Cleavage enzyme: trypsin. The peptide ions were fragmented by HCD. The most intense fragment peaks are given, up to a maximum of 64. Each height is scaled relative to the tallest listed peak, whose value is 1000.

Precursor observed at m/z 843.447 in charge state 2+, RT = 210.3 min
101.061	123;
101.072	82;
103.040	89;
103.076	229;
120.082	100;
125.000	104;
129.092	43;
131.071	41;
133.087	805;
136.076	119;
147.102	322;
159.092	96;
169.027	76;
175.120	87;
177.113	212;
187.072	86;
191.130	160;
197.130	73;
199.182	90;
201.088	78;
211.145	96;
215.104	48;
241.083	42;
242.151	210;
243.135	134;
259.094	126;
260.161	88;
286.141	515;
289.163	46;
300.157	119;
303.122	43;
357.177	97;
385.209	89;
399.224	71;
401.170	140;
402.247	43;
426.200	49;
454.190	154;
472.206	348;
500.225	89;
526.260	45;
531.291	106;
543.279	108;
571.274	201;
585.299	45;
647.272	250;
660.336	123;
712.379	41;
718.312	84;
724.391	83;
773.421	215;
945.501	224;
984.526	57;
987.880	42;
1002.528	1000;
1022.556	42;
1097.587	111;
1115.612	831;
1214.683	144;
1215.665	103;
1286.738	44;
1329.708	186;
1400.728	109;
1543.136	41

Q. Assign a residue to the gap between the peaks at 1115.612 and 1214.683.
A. Difference 99.071, in line with valine (V) (residue mass 99.068).

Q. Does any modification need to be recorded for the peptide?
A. No, nothing to report.

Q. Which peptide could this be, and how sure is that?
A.
1) ADVADVLGTALEELNR	near certain

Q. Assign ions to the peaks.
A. y1 (175.120), y2 (289.163), y3 (402.247), y4 (531.291), y5 (660.336), y6 (773.421), y8 (945.501), y9 (1002.528), y10 (1115.612), y11 (1214.683), y12 (1329.708), b2 (187.072), b3 (286.141), b4 (357.177), b5 (472.206), b6 (571.274), a6 (543.279), internal-DV (215.104), internal-EE-H2O (241.083), internal-LE (243.135), internal-EE (259.094), internal-VADV (385.209), internal-ADVL (399.224), internal-DVAD (401.170)

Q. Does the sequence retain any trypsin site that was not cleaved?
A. No site was missed.

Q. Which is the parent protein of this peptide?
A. Chondroitin sulfate synthase 2 (CHPF, Q8IZ52), residues 420 to 435.

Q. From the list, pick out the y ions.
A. y1, y2, y3, y4, y5, y6, y8, y9, y10, y11 and y12.

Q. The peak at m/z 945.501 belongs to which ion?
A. For m/z 945.501, the assignment is y8: the last 8 residues (TALEELNR), charge 1+.